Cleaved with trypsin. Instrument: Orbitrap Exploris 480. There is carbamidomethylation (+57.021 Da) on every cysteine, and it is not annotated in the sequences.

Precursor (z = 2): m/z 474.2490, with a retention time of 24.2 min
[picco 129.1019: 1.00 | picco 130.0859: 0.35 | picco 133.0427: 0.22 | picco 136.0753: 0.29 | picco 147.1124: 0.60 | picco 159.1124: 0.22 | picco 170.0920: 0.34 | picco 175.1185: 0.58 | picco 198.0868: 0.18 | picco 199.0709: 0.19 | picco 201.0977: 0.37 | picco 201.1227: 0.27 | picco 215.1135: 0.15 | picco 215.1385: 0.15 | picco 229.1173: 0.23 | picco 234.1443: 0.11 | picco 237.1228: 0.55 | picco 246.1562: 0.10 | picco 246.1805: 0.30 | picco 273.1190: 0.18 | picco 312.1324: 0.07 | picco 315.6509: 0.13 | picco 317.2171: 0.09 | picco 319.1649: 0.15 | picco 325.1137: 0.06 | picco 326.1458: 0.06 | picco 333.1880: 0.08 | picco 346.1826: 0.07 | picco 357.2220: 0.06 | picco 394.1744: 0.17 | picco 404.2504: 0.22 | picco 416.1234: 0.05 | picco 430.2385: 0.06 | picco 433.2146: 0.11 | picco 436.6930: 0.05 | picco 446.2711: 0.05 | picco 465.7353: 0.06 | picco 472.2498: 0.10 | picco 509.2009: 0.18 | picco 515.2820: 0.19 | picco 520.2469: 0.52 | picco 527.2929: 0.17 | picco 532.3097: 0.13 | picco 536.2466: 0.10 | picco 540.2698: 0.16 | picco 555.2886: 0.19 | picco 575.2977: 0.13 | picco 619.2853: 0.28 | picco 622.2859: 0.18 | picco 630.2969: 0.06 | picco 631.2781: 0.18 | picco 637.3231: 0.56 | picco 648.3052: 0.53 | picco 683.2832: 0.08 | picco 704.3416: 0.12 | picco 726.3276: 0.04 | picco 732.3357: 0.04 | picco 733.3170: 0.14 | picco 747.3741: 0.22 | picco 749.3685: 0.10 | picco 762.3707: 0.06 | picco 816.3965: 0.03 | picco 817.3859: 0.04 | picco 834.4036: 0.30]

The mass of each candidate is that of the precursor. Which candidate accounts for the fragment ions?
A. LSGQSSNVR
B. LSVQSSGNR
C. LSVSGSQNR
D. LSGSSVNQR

B, namely LSVQSSGNR.

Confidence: confident
Annotation:
- y1, 175.1185
- y3, 346.1826
- y4, 433.2146
- y5, 520.2469
- y6, 648.3052
- y7, 747.3741
- y8, 834.4036
- b2, 201.1227
- b5, 515.2820
- y6-H2O, 630.2969
- y6-NH3, 631.2781
- y6-H2O 2+, 315.6509
- y8-H2O, 816.3965
- y8-NH3, 817.3859
- precursor-NH3 2+, 465.7353